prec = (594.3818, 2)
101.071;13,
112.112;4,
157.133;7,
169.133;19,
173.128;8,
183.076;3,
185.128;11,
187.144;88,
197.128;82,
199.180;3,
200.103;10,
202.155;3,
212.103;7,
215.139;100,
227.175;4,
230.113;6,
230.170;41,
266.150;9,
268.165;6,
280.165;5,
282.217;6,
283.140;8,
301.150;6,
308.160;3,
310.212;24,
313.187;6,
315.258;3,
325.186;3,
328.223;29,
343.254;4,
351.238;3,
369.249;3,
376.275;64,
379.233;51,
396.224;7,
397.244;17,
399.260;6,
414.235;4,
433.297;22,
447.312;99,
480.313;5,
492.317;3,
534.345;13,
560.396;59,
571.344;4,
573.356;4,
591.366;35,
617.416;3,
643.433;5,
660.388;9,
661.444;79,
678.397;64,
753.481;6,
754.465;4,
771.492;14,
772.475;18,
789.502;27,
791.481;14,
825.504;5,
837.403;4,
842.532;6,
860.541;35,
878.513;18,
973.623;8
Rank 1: TLLAQTLAK[TMT6plex], almost certain
Elemental formula: C51[13C]4H99N12[15N]O15
Calculated monoisotopic mass: 1186.7488 Da
Share of listed intensity explained: 70%
Cleavages seen: 7 of 8
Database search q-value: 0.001
Stretches of unproven order: T1-L2
Peak labels: 376.28 [y1+] | 447.31 [y2+] | 560.40 [y3+] | 661.44 [y4+] | 789.50 [y5+] | 860.54 [y6+] | 973.62 [y7+] | 215.14 [b2+] | 328.22 [b3+] | 399.26 [b4+] | 643.43 [y4-H2O+] | 771.49 [y5-H2O+] | 772.48 [y5-NH3+] | 842.53 [y6-H2O+] | 197.13 [b2-H2O+] | 310.21 [b3-H2O+] | 187.14 [a2+] | 157.13 [internal LA-CO] | 185.13 [internal LA] | 199.18 [internal LL-CO] | 200.10 [internal AQ] | 212.10 [internal QT-H2O] | 227.18 [internal LL] | 230.11 [internal QT] | 283.14 [internal AQT-H2O] | 301.15 [internal AQT] | 313.19 [internal LAQ] | 414.24 [internal LAQT] | 101.07 [imm(Q)] | 230.17 [intact tag]

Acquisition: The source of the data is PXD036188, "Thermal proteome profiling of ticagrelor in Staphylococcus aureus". Derived from Staphylococcus aureus. Proteins were subjected to digestion with trypsin. Acquisition was done on Q Exactive.